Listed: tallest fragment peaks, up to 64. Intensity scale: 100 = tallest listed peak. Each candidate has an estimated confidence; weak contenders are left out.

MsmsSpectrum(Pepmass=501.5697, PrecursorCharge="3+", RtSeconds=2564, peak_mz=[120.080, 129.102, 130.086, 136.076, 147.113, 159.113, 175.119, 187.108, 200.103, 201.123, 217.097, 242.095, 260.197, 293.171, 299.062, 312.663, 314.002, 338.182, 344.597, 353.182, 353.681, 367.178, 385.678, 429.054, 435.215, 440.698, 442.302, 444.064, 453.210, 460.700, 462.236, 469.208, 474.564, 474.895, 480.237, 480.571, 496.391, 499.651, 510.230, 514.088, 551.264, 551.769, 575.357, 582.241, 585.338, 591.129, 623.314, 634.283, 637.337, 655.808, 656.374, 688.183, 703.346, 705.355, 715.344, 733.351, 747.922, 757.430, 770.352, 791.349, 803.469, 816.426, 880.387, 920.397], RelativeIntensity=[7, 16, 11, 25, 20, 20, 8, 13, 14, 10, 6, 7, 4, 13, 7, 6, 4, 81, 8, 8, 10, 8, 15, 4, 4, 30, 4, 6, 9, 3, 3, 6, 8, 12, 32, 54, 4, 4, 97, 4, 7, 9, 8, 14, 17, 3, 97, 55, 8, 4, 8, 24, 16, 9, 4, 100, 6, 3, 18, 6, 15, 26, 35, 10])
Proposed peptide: KGEFGDVM(ox)LGDYR
Confidence in the match: 0.99
Could also be: none in contention
Modifications: oxidation on M8 | Molecular formula: C65H99N17O22S | Precursor error: +0.1 ppm | Intensity explained: 63% | Bond coverage: 8 of 12 | Protein's organism: Homo sapiens | Observed mass: 1501.687 Da
Peaks accounted for: 120.080 immonium F, 136.076 immonium Y, 175.119 y1, 338.182 y2, 353.681 y6-64(2+), 367.178 b7(2+), 385.678 y6(2+), 435.215 y7(2+), 440.698 b8(2+), 453.210 y3, 462.236 b4, 480.237 precursor-64(3+), 480.571 precursor-64(3+) iso1, 510.230 y4, 623.314 y5, 634.283 b6, 705.355 a7, 715.344 b7-18, 733.351 b7, 770.352 y6, 880.387 b8

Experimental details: Taxon: Homo sapiens. Spectra were acquired by HCD fragmentation.